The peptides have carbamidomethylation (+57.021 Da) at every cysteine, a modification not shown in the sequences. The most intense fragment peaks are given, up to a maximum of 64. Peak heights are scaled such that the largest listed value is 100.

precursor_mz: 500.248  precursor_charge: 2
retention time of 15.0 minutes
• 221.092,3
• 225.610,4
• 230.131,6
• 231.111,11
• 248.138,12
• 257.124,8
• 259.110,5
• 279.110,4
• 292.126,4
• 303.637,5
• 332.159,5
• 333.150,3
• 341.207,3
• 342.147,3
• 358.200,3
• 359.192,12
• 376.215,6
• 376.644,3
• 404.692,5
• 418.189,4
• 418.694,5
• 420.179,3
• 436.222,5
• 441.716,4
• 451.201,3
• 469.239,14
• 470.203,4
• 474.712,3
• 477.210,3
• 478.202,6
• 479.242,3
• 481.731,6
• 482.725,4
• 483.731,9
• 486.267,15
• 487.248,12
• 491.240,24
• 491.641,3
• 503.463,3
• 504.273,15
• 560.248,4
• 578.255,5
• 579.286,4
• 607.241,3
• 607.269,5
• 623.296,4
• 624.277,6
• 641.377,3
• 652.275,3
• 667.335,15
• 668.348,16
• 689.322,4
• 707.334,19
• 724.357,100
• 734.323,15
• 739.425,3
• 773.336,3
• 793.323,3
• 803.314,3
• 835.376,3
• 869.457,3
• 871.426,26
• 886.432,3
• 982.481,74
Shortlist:
* QFGYQQTK, probability 0.99
Calculated monoisotopic mass: 998.4821 Da
Matched intensity: 56%
Bond coverage: 5 of 7
Precursor neutral mass: 998.481 Da
Order not fixed by the main ion series: Q6-K8
Explained peaks:
• 221.092,3 [internal GY]
• 225.610,4 [unknown]
• 230.131,6 [unknown]
• 231.111,11 [unknown]
• 248.138,12 [a2+]
• 257.124,8 [internal QQ]
• 259.110,5 [b2-NH3+]
• 279.110,4 [unknown]
• 292.126,4 [internal YQ]
• 303.637,5 [unknown]
• 332.159,5 [unknown]
• 333.150,3 [b3+]
• 341.207,3 [unknown]
• 342.147,3 [unknown]
• 358.200,3 [y3-H2O+]
• 359.192,12 [y3-NH3+]
• 376.215,6 [y3+]
• 376.644,3 [unknown]
• 404.692,5 [unknown]
• 418.189,4 [unknown]
• 418.694,5 [unknown]
• 420.179,3 [unknown]
• 436.222,5 [y7++]
• 441.716,4 [unknown]
• 451.201,3 [unknown]
• 469.239,14 [unknown]
• 470.203,4 [unknown]
• 474.712,3 [unknown]
• 477.210,3 [unknown]
• 478.202,6 [b4-H2O+]
• 479.242,3 [unknown]
• 481.731,6 [unknown]
• 482.725,4 [unknown]
• 483.731,9 [unknown]
• 486.267,15 [y4-H2O+]
• 487.248,12 [y4-NH3+]
• 491.240,24 [precursor-H2O++]
• 491.641,3 [unknown]
• 503.463,3 [unknown]
• 504.273,15 [y4+]
• 560.248,4 [unknown]
• 578.255,5 [unknown]
• 579.286,4 [unknown]
• 607.241,3 [b5-NH3+]
• 607.269,5 [unknown]
• 623.296,4 [unknown]
• 624.277,6 [b5+]
• 641.377,3 [unknown]
• 652.275,3 [unknown]
• 667.335,15 [y5+]
• 668.348,16 [unknown]
• 689.322,4 [unknown]
• 707.334,19 [y6-NH3+]
• 724.357,100 [y6+]
• 734.323,15 [b6-H2O+]
• 739.425,3 [unknown]
• 773.336,3 [unknown]
• 793.323,3 [unknown]
• 803.314,3 [unknown]
• 835.376,3 [b7-H2O+]
• 869.457,3 [unknown]
• 871.426,26 [y7+]
• 886.432,3 [unknown]
• 982.481,74 [unknown]

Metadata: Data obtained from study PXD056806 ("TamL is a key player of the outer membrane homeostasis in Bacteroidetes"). Species of origin: Flavobacterium johnsoniae. Enzyme used for proteolysis: trypsin. The mass spectrometer was timsTOF Pro.